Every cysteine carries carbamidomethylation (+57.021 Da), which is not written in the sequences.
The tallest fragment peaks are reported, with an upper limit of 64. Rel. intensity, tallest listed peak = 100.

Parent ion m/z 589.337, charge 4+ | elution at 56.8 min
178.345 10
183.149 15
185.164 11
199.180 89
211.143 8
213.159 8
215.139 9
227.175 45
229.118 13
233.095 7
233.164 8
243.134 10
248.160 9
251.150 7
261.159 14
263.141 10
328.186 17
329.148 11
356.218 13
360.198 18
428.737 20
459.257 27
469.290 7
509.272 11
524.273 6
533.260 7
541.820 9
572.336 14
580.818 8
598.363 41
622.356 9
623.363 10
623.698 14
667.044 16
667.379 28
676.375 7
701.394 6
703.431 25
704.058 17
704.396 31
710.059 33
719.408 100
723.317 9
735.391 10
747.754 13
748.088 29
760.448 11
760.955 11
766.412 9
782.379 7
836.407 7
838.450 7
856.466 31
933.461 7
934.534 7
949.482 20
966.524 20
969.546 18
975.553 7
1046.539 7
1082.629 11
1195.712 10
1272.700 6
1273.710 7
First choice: LLEMGYKNPILLLHPLGGFTK
Confidence in the match: secure, 99%
Calculated monoisotopic mass: 2353.3232 Da
Intensity explained: 70%
Bond coverage: 15 of 20
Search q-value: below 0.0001
Precursor neutral mass: 2353.319 Da
Residues the ladder does not order: G5-K7, G17-F19, T20-K21
Annotated peaks: [(183.15, "internal-PI-CO"), (199.18, "a2+"), (211.14, "internal-PI"), (215.14, "internal-LE-CO"), (227.18, "b2+"), (243.13, "internal-LE"), (248.16, "y2+"), (251.15, "internal-LH"), (356.22, "b3+"), (428.74, "y8++"), (469.29, "y13+++"), (509.27, "y5+"), (541.82, "y10++"), (598.36, "y11++"), (622.36, "y6+"), (623.36, "y17+++"), (623.70, "y17+++ M+1"), (667.04, "y18+++"), (667.38, "y18+++ M+1"), (701.39, "y7-H2O+"), (703.43, "y13++"), (710.06, "y19+++"), (719.41, "y7+"), (747.75, "y20+++"), (748.09, "y20+++ M+1"), (760.45, "y14++"), (760.96, "y14++ M+1"), (838.45, "y8-H2O+"), (856.47, "y8+"), (934.53, "y17++"), (949.48, "b8+"), (969.55, "y9+"), (1046.54, "b9+"), (1082.63, "y10+"), (1195.71, "y11+"), (1272.70, "b11+"), (1273.71, "b11+ M+1")]

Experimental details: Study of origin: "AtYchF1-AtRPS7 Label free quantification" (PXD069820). The sample analysed here came from Arabidopsis thaliana. Total protein from 11-day-old whole seedlings, chloroform-methanol precipitation, urea lysis, DTT/iodoacetamide, overnight tryptic digestion, C18 desalting; label-free LC-MS/MS on an Orbitrap Fusion Lumos. Sample details: material: whole seedlings; time: 11 days old. Digestion protease: trypsin. Setup: Orbitrap Fusion Lumos, HCD.